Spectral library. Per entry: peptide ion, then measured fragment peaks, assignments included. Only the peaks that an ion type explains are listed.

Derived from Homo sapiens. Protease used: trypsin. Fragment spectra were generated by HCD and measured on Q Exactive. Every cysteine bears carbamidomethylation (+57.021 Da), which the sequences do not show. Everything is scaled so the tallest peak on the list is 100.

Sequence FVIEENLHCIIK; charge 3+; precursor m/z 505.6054
mz[110.072]=4.9 <imm H>,
mz[120.081]=100.0 <imm F>,
mz[129.102]=10.5 <y1-H2O>,
mz[130.086]=8.2 <y1-NH3>,
mz[147.113]=11.1 <y1>,
mz[185.165]=12.9 <VI-CO internal>,
mz[200.139]=4.7 <NL-CO internal>,
mz[213.160]=2.7 <VI internal>,
mz[215.139]=14.0 <IE-CO internal>,
mz[219.149]=51.0 <a2>,
mz[228.134]=3.3 <NL internal>,
mz[243.133]=9.8 <IE internal>,
mz[246.128]=3.1 <CI-CO internal>,
mz[247.143]=8.1 <b2>,
mz[260.197]=3.6 <y2>,
mz[274.122]=3.8 <CI internal>,
mz[298.096]=3.5 <HC internal>,
mz[411.179]=3.9 <LHC internal>,
mz[524.265]=4.0 <LHCI internal>,
mz[533.312]=6.2 <y4>,
mz[569.292]=2.2 <y9-H2O^2>,
mz[569.790]=2.5 <y9-H2O^2 M+1>,
mz[578.297]=1.9 <y9^2>,
mz[670.369]=7.3 <y5>,
mz[783.463]=1.9 <y6>,
mz[1026.547]=3.0 <y8>
How sure: very strong, 99%